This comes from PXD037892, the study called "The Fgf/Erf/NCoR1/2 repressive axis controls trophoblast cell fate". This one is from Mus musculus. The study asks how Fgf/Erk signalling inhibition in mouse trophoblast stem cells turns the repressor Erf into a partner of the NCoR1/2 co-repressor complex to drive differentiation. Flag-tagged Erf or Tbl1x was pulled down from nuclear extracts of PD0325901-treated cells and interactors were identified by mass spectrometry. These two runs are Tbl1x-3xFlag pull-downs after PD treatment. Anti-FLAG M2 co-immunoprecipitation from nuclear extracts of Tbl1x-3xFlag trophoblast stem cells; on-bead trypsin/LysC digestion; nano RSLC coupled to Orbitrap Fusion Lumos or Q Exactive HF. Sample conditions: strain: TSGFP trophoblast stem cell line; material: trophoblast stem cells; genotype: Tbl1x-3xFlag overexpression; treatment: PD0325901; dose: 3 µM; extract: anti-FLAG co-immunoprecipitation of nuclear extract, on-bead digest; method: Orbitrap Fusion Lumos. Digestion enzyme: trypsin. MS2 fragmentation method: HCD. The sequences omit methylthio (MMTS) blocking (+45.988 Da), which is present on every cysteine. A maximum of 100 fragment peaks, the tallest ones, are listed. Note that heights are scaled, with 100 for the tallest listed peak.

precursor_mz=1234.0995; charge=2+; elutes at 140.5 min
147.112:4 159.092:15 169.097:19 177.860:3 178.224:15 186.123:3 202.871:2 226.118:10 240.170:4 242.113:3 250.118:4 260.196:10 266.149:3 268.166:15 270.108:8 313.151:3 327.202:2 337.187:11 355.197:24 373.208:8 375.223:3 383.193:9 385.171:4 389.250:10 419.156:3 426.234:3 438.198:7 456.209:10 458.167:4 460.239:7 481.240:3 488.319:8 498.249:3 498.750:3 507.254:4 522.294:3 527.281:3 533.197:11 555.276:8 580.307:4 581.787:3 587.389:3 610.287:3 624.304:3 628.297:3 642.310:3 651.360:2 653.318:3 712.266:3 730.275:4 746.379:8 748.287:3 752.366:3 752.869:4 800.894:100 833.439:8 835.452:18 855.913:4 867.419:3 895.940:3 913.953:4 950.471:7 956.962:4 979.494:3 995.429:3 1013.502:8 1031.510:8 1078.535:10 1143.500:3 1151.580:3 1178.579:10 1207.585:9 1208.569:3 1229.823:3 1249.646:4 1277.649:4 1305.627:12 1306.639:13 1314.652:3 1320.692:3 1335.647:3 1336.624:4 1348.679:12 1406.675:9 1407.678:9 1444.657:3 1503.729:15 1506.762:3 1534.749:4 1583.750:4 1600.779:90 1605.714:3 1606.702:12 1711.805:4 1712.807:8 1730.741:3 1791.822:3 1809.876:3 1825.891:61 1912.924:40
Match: DTAPAVSPQPPAQEQDCVVVITR - confident, 99%
Mods: only the fixed ones
Calculated mass: 2466.1883 Da
Explained intensity: 63%
From protein: Inactive tyrosine-protein kinase PRAG1 (Prag1, Q571I4)
Position in protein: 1050-1072
Species: Mus musculus
Observed mass: 2466.184 Da
Order taken from the database: D1-P4, P8-Q9, C17-V18, I21-R23
Annotated peaks: 389.250 -> y(3); 488.319 -> y(4); 587.389 -> y(5); 835.452 -> y(7); 950.471 -> y(8); 1078.535 -> y(9); 1207.585 -> y(10); 1335.647 -> y(11); 1406.675 -> y(12); 1503.729 -> y(13); 752.366 -> y(13)++; 1600.779 -> y(14); 800.894 -> y(14)++; 1825.891 -> y(16); 1912.924 -> y(17); 956.962 -> y(17)++; 385.171 -> b(4); 456.209 -> b(5); 555.276 -> b(6); 642.310 -> b(7); 867.419 -> b(9); 1583.750 -> y(14)-NH3; 1711.805 -> y(15)-NH3; 855.913 -> y(15)-H2O++; 270.108 -> b(3)-H2O; 438.198 -> b(5)-H2O; 624.304 -> b(7)-H2O; 527.281 -> a(6); 169.097 -> int. AP; 226.118 -> int. PQ; 266.149 -> int. PPA; 268.166 -> int. PAV; 313.151 -> int. SPQ; 355.197 -> int. PAVS; 580.307 -> int. PAVSPQ; 752.869 -> y(13)++ 13C; 1407.678 -> y(12) 13C; 1712.807 -> y(15)-NH3 13C